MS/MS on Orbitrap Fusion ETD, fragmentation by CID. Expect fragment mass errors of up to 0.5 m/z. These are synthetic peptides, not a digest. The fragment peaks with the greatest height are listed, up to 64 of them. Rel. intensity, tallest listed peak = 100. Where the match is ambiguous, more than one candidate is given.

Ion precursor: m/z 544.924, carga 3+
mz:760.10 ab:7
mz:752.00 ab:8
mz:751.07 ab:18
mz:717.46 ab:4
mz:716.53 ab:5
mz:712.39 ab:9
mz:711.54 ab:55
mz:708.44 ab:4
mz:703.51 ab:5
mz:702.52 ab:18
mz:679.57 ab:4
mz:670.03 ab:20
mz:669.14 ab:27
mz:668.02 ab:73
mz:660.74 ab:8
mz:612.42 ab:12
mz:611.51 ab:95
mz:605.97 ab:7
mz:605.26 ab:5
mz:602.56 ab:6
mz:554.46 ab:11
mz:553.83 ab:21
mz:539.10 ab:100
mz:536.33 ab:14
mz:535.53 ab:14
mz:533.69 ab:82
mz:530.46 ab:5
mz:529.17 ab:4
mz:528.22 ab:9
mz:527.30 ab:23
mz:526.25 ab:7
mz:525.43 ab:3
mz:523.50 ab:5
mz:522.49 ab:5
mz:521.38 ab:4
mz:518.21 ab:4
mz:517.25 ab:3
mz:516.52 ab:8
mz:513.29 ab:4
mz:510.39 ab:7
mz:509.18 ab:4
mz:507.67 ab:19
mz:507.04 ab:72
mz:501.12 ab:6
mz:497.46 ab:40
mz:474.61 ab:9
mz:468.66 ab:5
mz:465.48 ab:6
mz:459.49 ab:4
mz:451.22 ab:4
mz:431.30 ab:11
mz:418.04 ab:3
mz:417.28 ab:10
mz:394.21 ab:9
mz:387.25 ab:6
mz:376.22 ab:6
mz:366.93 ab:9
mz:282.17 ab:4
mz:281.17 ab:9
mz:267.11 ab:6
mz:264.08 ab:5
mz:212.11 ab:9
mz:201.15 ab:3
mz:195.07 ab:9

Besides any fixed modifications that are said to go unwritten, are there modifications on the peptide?
Yes; carbamidomethylation on C7 and carbamidomethylation on C9.

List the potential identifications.
NPSIDLC[Carbamidomethyl]TC[Carbamidomethyl]PRGSR
Posterior probability: 99%
Competing matches: none close

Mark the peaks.
366.93 y6++
417.28 y7++
497.46 y8++
553.83 y9++
611.51 y10++
668.02 y11++
711.54 y12++
760.10 y13++
507.04 y13+++
212.11 b2
527.30 b5
702.52 y12-H2O++
751.07 y13-H2O++
195.07 b2-NH3
281.17 b3-H2O
394.21 b4-H2O
539.10 parent-H2O+++
528.22 b5 isotope